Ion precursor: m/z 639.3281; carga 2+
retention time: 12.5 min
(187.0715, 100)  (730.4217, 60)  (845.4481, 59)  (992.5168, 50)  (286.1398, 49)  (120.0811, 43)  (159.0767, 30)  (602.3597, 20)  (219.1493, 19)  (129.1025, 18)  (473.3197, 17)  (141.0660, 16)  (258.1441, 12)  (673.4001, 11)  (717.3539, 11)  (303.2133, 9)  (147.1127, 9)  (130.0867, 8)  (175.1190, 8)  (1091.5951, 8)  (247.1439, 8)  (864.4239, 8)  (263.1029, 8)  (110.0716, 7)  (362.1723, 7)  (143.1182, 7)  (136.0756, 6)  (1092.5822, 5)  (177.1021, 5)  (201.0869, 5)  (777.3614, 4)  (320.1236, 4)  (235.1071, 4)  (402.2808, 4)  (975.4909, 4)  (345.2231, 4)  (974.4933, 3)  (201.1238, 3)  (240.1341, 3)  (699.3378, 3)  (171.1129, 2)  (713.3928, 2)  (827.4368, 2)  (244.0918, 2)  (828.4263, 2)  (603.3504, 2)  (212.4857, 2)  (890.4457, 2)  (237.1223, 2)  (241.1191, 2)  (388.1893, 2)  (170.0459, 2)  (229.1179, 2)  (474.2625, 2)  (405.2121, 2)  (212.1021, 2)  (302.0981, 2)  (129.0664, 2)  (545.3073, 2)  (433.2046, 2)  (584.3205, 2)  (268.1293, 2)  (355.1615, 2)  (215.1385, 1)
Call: GEVFDGAEAVRK, probability 0.99
Modified residues: none; Molecular formula: C55H88N16O19; Mass error: +0.4 ppm; Bond coverage: 10 of 11; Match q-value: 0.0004
Ions assigned: 120.08 [immonium F]; 129.07 [int GA]; 129.10 [y1-H2O]; 130.09 [y1-NH3]; 143.12 [int AV-CO]; 147.11 [y1]; 159.08 [a2]; 171.11 [int AV]; 187.07 [b2]; 201.09 [int AE]; 201.12 [int EV-CO]; 219.15 [int VF-CO]; 229.12 [int EV]; 235.11 [int FD-CO]; 244.09 [int DGA]; 247.14 [int VF]; 258.14 [a3]; 263.10 [int FD]; 268.13 [b3-H2O]; 286.14 [b3]; 303.21 [y2]; 320.12 [int FDG]; 362.17 [int VFD]; 402.28 [y3]; 405.21 [a4]; 433.20 [b4]; 473.32 [y4]; 602.36 [y5]; 673.40 [y6]; 713.39 [y7-NH3]; 730.42 [y7]; 827.44 [y8-H2O]; 828.43 [y8-NH3]; 845.45 [y8]; 975.49 [y9-NH3]; 992.52 [y9]; 1091.60 [y10]

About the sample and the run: Enzymatic digestion was performed using trypsin. Recorded on Q Exactive.